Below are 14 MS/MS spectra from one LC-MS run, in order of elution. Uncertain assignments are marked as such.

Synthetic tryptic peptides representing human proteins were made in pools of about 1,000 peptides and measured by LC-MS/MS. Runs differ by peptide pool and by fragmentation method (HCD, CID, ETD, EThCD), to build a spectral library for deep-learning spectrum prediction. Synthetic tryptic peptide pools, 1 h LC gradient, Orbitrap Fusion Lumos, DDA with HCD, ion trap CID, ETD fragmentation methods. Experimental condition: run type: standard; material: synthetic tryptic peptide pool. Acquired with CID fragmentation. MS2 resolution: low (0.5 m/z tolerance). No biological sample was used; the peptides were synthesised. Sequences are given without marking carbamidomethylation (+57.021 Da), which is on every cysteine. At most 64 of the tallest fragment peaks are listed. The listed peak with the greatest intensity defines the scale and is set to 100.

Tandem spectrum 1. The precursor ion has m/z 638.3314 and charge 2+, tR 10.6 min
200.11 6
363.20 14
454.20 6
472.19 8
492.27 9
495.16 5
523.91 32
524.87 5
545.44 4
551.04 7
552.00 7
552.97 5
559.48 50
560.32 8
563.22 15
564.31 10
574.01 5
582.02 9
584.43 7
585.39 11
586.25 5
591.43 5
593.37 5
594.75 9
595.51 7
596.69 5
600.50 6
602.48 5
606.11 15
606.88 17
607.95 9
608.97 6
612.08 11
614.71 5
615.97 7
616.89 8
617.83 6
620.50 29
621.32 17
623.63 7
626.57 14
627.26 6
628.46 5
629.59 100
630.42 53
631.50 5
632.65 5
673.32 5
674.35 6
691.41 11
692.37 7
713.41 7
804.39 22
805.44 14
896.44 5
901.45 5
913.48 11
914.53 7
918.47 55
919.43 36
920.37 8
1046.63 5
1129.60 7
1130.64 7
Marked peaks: 363.20 y_3 +SEK, 492.27 y_4 +E, 563.22 y_5 +A, 691.41 y_6 +Q, 804.39 y_7 +L, 918.47 y_8 +N, 1046.63 y_9 +K, 523.91 y_9 2+, 559.48 y_10 2+ +A, 594.75 y_11 2+ +A, 472.19 b_5, 585.39 b_6 +L, 713.41 b_7 +Q, 913.48 b_9 +AE, 1129.60 b_11 +SE, 673.32 y_6-H2O, 674.35 y_6-NH3, 901.45 y_8-NH3, 454.20 b_5-H2O, 896.44 b_9-NH3, 629.59 prec-H2O 2+, 586.25 b_6 M+1, 805.44 y_7 M+1, 914.53 b_9 M+1, 919.43 y_8 M+1
Top hit: SAAKNLQAESEK, confident, 99%

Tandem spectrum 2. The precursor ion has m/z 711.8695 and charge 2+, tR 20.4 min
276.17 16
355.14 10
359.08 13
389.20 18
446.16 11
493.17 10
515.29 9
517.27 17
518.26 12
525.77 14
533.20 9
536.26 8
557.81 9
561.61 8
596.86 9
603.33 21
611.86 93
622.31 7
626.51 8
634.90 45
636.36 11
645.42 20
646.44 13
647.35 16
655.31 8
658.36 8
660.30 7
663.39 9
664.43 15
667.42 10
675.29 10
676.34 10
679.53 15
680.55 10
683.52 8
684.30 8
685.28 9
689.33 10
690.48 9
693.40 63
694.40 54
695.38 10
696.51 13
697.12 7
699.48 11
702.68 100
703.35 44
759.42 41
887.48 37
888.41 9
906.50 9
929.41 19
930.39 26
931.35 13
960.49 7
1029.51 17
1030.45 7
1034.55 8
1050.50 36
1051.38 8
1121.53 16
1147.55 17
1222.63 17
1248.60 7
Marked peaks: 276.17 y_2 +TR, 389.20 y_3 +I, 517.27 y_4 +Q, 645.42 y_5 +Q, 759.42 y_6 +N, 887.48 y_7 +Q, 1050.50 y_8 +Y, 525.77 y_8 2+, 1121.53 y_9 +A, 1222.63 y_10 +T, 611.86 y_10 2+, 536.26 b_5, 664.43 b_6 +Q, 906.50 b_8 +NQ, 1034.55 b_9 +Q, 1147.55 b_10 +I, 1248.60 b_11 +T, 355.14 b_4-H2O, 647.35 b_6-NH3, 636.36 a_6, 702.68 prec-H2O 2+, 1051.38 y_8 M+1
Top hit: TVTAYQNQQITR, confident, 99%

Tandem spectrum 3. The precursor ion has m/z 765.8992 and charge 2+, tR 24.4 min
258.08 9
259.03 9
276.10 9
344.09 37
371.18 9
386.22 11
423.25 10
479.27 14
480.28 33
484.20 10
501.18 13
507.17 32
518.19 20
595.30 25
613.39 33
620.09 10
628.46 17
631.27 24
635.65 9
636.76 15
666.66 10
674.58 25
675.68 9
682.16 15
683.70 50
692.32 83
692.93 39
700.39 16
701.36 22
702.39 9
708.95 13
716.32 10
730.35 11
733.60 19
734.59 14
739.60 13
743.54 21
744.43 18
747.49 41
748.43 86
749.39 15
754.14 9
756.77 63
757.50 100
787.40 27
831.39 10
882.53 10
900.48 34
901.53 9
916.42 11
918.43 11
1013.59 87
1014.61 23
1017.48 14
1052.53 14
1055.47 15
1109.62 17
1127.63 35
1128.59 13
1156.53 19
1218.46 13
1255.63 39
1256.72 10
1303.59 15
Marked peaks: 276.10 y_2 +QE, 518.19 y_4 +NQ, 631.27 y_5 +L, 744.43 y_6 +L, 831.39 y_7 +S, 918.43 y_8 +S, 1055.47 y_9 +H, 1156.53 y_10 +T, 1303.59 y_11 +F, 613.39 b_5, 700.39 b_6 +S, 787.40 b_7 +S, 900.48 b_8 +L, 1013.59 b_9 +L, 1127.63 b_10 +N, 1255.63 b_11 +Q, 628.46 b_11 2+, 692.32 b_12 2+ +Q, 258.08 y_2-H2O, 501.18 y_4-NH3, 595.30 b_5-H2O, 882.53 b_8-H2O, 1109.62 b_10-H2O, 756.77 prec-H2O 2+, 901.53 b_8 M+1, 1014.61 b_9 M+1, 1128.59 b_10 M+1, 1256.72 b_11 M+1
Top hit: KVFTHSSLLNQQE, confident, 99%

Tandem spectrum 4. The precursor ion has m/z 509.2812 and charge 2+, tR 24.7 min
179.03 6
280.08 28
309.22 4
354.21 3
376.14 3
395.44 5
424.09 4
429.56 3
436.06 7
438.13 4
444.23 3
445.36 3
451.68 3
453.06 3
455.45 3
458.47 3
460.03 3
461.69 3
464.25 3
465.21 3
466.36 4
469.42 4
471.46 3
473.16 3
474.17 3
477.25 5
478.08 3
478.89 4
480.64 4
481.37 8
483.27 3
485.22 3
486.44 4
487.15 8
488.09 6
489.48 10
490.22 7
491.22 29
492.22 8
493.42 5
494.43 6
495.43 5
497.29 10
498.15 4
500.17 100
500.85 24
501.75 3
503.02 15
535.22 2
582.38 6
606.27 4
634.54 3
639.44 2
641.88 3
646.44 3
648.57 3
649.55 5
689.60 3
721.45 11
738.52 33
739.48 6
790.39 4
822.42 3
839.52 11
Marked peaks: 179.03 y_1 +C, 280.08 y_2 +T, 535.22 y_5 +VGV, 790.39 y_7 +RV, 483.27 b_4, 582.38 b_5 +V, 639.44 b_6 +G, 738.52 b_7 +V, 839.52 b_8 +T, 465.21 b_4-H2O, 466.36 b_4-NH3, 721.45 b_7-NH3, 500.17 prec-H2O 2+, 739.48 b_7 M+1
Top hit: QVRVVGVTC, confident, 99%

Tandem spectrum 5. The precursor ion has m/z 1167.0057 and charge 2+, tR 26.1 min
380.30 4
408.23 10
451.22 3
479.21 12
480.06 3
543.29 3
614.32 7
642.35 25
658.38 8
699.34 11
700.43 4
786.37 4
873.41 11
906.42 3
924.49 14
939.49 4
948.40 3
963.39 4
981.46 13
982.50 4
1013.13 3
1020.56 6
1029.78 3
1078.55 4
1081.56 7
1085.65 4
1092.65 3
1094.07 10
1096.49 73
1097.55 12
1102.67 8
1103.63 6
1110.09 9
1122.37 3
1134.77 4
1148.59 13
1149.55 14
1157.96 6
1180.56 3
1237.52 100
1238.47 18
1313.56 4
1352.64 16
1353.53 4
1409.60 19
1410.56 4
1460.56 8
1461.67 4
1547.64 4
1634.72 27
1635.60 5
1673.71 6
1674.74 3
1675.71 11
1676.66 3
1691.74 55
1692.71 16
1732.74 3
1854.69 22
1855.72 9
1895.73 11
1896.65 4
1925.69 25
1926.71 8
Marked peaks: 658.38 y_5, 786.37 y_6 +Q, 873.41 y_7 +S, 1020.56 y_8 +F, 1180.56 y_9 +C, 1237.52 y_10 +G, 1352.64 y_11 +N(+0.98), 1409.60 y_12 +G, 1634.72 y_14 +PQ, 1691.74 y_15 +G, 1854.69 y_16 +Y, 1925.69 y_17 +A, 1013.13 y_18 2+ +V, 1081.56 y_19 2+ +H, 1110.09 y_20 2+ +G, 408.23 b_5, 479.21 b_6 +A, 642.35 b_7 +Y, 699.34 b_8 +G, 924.49 b_10 +PQ, 981.46 b_11 +G, 1096.49 b_12 +N(+0.98), 1313.56 b_14 +GC, 1460.56 b_15 +F, 1547.64 b_16 +S, 1675.71 b_17 +Q, 1732.74 b_18 +G, 1895.73 b_19 +Y, 948.40 b_19 2+, 1094.07 b_21 2+ +YQ, 1673.71 y_15-H2O, 906.42 b_10-H2O, 1078.55 b_12-H2O, 380.30 a_5, 451.22 a_6, 614.32 a_7, 1157.96 prec-H2O 2+, 480.06 b_6 M+1, 700.43 b_8 M+1, 982.50 b_11 M+1, 1097.55 b_12 M+1, 1238.47 y_10 M+1, 1353.53 y_11 M+1, 1410.56 y_12 M+1, 1461.67 b_15 M+1, 1635.60 y_14 M+1, 1676.66 b_17 M+1, 1692.71 y_15 M+1, 1855.72 y_16 M+1, 1896.65 b_19 M+1, 1926.71 y_17 M+1
Top hit: GGGHVAYGPQGN(+0.98)GCFSQGYYQK, confident, 99%

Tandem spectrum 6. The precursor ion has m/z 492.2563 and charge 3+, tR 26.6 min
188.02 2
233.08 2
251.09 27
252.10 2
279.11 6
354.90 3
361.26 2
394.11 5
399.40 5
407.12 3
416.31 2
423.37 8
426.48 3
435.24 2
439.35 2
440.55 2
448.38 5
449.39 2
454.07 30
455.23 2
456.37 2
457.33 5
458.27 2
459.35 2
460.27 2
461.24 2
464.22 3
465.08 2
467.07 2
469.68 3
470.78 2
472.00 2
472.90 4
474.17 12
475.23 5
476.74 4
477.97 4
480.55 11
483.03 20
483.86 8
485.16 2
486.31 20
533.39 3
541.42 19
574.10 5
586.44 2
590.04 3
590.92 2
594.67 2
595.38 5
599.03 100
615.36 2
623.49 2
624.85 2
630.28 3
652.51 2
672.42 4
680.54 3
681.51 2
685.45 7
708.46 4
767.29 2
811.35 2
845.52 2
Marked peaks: 595.38 y_5, 708.46 y_6 +L, 354.90 y_6 2+, 423.37 y_7 2+ +H, 541.42 y_9 2+ +VH, 599.03 y_10 2+ +D, 680.54 y_11 2+ +Y, 454.07 y_11 3+, 279.11 b_2 +DY, 394.11 b_3 +D, 630.28 b_5 +VH, 251.09 a_2, 486.31 prec-H2O 3+
Top hit: DYDVHHLHRGLL, confident, 99%

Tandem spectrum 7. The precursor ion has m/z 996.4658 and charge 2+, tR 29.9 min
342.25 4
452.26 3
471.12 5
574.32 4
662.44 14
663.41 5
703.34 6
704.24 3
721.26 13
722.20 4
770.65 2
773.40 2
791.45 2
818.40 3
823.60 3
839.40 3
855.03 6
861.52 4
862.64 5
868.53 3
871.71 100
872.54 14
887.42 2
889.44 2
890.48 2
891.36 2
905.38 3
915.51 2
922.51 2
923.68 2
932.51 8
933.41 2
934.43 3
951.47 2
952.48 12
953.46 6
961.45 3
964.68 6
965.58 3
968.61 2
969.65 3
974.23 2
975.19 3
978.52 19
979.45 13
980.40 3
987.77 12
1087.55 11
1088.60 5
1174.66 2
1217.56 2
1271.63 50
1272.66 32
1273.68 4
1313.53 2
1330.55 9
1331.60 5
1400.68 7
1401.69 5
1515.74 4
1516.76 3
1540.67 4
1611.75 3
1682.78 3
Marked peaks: 452.26 y_4, 662.44 y_6 +PI, 861.52 y_8 +AQ, 1087.55 y_10 +PE, 1174.66 y_11 +S, 1271.63 y_12 +P, 1400.68 y_13 +E, 1515.74 y_14 +D, 871.71 y_16 2+ +PE, 721.26 b_6, 818.40 b_7 +P, 905.38 b_8 +S, 1330.55 b_12, 1540.67 b_14 +PI, 1611.75 b_15 +A, 1682.78 b_16 +A, 773.40 y_7-NH3, 574.32 b_5-H2O, 703.34 b_6-H2O, 887.42 b_8-H2O, 1313.53 b_12-NH3, 987.77 prec-H2O 2+, 663.41 y_6 M+1, 722.20 b_6 M+1, 1088.60 y_10 M+1, 1272.66 y_12 M+1, 1331.60 b_12 M+1, 1401.69 y_13 M+1, 1516.76 y_14 M+1
Top hit: YSPEDEPSPEAQPIAAYK, confident, 99%

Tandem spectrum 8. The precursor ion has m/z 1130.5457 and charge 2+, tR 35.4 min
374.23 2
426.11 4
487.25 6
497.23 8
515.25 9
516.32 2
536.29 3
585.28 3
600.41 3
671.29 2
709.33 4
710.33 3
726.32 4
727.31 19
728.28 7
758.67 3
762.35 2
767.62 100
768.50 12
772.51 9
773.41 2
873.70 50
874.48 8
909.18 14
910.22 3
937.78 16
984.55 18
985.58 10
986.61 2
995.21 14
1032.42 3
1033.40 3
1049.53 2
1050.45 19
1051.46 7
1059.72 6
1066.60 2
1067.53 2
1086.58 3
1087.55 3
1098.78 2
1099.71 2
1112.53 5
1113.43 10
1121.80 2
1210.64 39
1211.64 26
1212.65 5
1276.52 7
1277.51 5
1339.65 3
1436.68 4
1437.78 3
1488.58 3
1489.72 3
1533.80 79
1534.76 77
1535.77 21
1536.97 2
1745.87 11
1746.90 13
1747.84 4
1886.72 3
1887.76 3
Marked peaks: 374.23 y_3 +QAR, 600.41 y_5 +LL, 671.29 y_6 +A, 772.51 y_7 +T, 984.55 y_9 +PD, 1113.43 y_10 +E, 1210.64 y_11 +P, 1339.65 y_12 +E, 1436.68 y_13 +P, 1533.80 y_14 +P, 767.62 y_14 2+, 1745.87 y_16 +PD, 873.70 y_16 2+, 909.18 y_17 2+ +A, 937.78 y_18 2+ +G, 995.21 y_19 2+ +N(+0.98), 1059.72 y_20 2+ +E, 515.25 b_6, 727.31 b_8 +PD, 1050.45 b_11 +PPE, 1276.52 b_13 +PE, 1488.58 b_15 +PD, 1886.72 b_19, 426.11 b_5-H2O, 497.23 b_6-H2O, 709.33 b_8-H2O, 1032.42 b_11-H2O, 516.32 b_6 M+1, 728.28 b_8 M+1, 773.41 y_7 M+1, 985.58 y_9 M+1, 1051.46 b_11 M+1, 1211.64 y_11 M+1, 1277.51 b_13 M+1, 1437.78 y_13 M+1, 1489.72 b_15 M+1, 1534.76 y_14 M+1, 1746.90 y_16 M+1, 1887.76 b_19 M+1
Top hit: AAEN(+0.98)GAPDPPEPEPDTALLQAR, probable, 90%

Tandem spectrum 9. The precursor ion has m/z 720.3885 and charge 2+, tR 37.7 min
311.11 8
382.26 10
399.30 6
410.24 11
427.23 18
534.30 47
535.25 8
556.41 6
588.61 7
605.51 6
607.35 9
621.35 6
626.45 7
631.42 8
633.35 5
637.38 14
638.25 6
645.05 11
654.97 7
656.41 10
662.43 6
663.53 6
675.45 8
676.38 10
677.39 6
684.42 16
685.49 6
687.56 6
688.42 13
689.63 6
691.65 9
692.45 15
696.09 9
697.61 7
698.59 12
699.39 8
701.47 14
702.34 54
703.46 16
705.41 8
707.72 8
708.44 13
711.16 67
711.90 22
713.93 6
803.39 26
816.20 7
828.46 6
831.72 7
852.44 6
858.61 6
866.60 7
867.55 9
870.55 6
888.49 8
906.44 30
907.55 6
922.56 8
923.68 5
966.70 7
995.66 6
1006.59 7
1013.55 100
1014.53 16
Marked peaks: 534.30 y_5, 803.39 y_8 +PGD, 1013.55 y_10 +PL, 656.41 y_14 2+, 427.23 b_5, 637.38 b_7 +PL, 906.44 b_10 +PGD, 631.42 y_6-H2O, 311.11 b_4-NH3, 410.24 b_5-NH3, 888.49 b_10-H2O, 399.30 a_5, 711.16 prec-H2O 2+, 535.25 y_5 M+1, 638.25 b_7 M+1, 907.55 b_10 M+1, 1014.53 y_10 M+1
Top hit: QGAAVPLPGDPPHAL, probable, 90%

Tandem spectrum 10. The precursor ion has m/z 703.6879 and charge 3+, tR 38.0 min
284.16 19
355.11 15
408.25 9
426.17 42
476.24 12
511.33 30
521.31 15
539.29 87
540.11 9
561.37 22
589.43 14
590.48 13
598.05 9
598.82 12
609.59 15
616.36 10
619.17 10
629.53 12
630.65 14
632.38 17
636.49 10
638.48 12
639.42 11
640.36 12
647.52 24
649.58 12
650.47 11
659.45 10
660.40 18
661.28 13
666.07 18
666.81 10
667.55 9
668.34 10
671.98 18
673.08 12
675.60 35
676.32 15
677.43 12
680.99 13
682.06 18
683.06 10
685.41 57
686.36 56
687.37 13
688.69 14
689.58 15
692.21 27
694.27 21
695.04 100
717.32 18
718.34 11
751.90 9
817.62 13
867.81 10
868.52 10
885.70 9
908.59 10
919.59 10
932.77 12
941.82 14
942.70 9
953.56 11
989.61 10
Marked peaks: none made
Top hit: no peptide assigned

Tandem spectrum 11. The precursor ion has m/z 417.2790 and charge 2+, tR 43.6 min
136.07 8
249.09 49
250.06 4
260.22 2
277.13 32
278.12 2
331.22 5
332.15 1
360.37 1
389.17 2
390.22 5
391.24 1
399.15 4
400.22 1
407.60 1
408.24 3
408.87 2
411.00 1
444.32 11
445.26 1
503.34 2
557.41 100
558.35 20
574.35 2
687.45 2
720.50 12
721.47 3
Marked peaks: 260.22 y_2 +LK, 331.22 y_3 +A, 444.32 y_4 +L, 557.41 y_5 +L, 720.50 y_6 +Y, 277.13 b_2 +LY, 390.22 b_3 +L, 503.34 b_4 +L, 574.35 b_5 +A, 687.45 b_6 +L, 249.09 a_2, 408.24 prec-H2O 2+, 136.07 imm(Y), 391.24 b_3 M+1, 445.26 y_4 M+1, 558.35 y_5 M+1, 721.47 y_6 M+1
Top hit: LYLLALK, confident, 98%

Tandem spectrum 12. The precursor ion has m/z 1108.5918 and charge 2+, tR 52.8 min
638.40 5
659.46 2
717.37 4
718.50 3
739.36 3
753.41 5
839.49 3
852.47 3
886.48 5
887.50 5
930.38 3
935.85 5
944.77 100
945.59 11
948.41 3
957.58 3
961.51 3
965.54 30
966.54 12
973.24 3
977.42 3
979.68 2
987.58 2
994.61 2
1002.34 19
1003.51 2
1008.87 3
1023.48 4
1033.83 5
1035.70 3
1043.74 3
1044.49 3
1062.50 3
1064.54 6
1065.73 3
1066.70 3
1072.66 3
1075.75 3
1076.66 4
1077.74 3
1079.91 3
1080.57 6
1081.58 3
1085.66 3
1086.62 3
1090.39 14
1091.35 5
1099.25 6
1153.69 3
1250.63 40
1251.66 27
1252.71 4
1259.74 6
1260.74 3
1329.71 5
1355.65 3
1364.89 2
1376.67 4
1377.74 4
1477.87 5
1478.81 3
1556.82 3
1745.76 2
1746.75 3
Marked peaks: 659.46 y_5, 886.48 y_7 +NL, 1153.69 y_10 +PGI, 1250.63 y_11 +P, 1477.87 y_13 +NL, 944.77 y_17 2+, 1002.34 y_18 2+ +D, 852.47 b_8, 965.54 b_9 +L, 1062.50 b_10 +P, 1329.71 b_13 +PGI, 1556.82 b_15 +NL, 948.41 b_9-NH3, 1044.49 b_10-H2O, 966.54 b_9 M+1, 1251.66 y_11 M+1, 1478.81 y_13 M+1
Top hit: VIDPPDTNLPPGINLWLGQR at M+1, possible, 60%; else VIDPPDTNLPPGIN(+0.98)LWLGQR, unlikely, 15%; else VIDPPDTNLPPGINLWLGQ(+0.98)R, unlikely, 10%

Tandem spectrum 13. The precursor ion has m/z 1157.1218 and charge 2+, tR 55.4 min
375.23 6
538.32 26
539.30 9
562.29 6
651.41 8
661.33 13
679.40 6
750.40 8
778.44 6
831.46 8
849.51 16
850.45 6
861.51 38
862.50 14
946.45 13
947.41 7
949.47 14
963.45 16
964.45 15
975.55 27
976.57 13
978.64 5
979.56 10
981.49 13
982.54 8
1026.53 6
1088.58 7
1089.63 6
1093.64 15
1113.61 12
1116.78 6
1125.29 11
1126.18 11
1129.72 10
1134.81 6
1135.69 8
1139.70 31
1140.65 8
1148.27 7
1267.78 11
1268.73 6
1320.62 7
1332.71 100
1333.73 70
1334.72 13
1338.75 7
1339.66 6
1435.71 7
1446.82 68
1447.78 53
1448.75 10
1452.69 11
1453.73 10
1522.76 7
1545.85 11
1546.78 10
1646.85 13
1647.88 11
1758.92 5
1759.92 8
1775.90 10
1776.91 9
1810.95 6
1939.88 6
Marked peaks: 375.23 y_3 +SLR, 538.32 y_4 +Y, 651.41 y_5 +I, 861.51 y_7 +PL, 975.55 y_8 +N, 1088.58 y_9 +L, 1332.71 y_11 +PM(+15.99), 1446.82 y_12 +N, 1545.85 y_13 +V, 981.49 b_9, 1338.75 b_12 +PM(+15.99)L, 1452.69 b_13 +N, 1775.90 b_16 +PLI, 750.40 b_7-H2O, 849.51 b_8-H2O, 963.45 b_9-H2O, 1320.62 b_12-H2O, 1435.71 b_13-NH3, 1758.92 b_16-NH3, 1148.27 prec-H2O 2+, 539.30 y_4 M+1, 862.50 y_7 M+1, 976.57 y_8 M+1, 982.54 b_9 M+1, 1089.63 y_9 M+1, 1333.73 y_11 M+1, 1339.66 b_12 M+1, 1447.78 y_12 M+1, 1453.73 b_13 M+1, 1546.78 y_13 M+1, 1776.91 b_16 M+1
Top hit: ASVFYTVVNPM(+15.99)LNPLIYSLR, probable, 90%

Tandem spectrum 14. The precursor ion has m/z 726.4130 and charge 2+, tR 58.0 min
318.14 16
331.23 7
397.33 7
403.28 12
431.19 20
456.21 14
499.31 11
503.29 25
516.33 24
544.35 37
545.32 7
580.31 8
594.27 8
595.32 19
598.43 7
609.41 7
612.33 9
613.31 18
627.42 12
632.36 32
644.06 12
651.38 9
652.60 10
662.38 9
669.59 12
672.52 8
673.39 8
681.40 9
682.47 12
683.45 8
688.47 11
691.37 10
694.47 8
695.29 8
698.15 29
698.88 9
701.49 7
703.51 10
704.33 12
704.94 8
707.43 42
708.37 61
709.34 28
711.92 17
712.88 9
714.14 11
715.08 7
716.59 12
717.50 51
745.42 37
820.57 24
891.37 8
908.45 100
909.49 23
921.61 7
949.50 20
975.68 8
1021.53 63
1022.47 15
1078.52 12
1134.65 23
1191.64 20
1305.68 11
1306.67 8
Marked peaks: 503.29 y_4, 632.36 y_5 +E, 745.42 y_6 +L, 908.45 y_7 +Y, 1021.53 y_8 +L, 1134.65 y_9 +L, 318.14 b_3 +FGL, 431.19 b_4 +L, 544.35 b_5 +L, 707.43 b_6 +Y, 820.57 b_7 +L, 949.50 b_8 +E, 1078.52 b_9 +E, 1191.64 b_10 +L, 1305.68 b_11 +N, 403.28 a_4, 516.33 a_5, 921.61 a_8, 717.50 prec-H2O 2+, 545.32 b_5 M+1, 909.49 y_7 M+1, 1022.47 y_8 M+1, 1306.67 b_11 M+1
Top hit: FGLLLYLEELNK, confident, 99%